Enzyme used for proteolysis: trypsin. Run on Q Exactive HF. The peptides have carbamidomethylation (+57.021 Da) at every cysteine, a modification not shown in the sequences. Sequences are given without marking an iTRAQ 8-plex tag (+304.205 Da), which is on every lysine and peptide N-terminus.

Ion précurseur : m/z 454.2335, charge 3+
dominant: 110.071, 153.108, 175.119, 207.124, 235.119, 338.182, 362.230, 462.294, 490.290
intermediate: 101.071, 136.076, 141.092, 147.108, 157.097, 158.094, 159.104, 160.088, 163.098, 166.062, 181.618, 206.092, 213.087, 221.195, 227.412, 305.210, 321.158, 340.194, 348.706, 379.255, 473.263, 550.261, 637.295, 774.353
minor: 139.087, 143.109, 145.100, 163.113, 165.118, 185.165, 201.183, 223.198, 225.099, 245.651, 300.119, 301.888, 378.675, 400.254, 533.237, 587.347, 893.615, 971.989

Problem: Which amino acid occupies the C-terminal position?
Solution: Arginine (R).

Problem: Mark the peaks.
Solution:
m/z 101.071: immonium Q
m/z 110.071: immonium H
m/z 136.076: immonium Y
m/z 158.094: y_1-17
m/z 175.119: y_1
m/z 207.124: int PH-28
m/z 213.087: int PD
m/z 225.099: int HS
m/z 235.119: int PH
m/z 300.119: int SPD
m/z 321.158: y_2-17
m/z 338.182: y_2
m/z 362.230: b_1
m/z 378.675: y_6-18^2
m/z 462.294: a_2
m/z 473.263: b_2-17
m/z 490.290: b_2
m/z 533.237: y_4-17
m/z 550.261: y_4
m/z 587.347: b_3
m/z 637.295: y_5
m/z 774.353: y_6

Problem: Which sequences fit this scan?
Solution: GQPHSPDYR
Chance of being right: 0.99
Alternative assignments: n/a

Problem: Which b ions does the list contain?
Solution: b1, b2 and b3.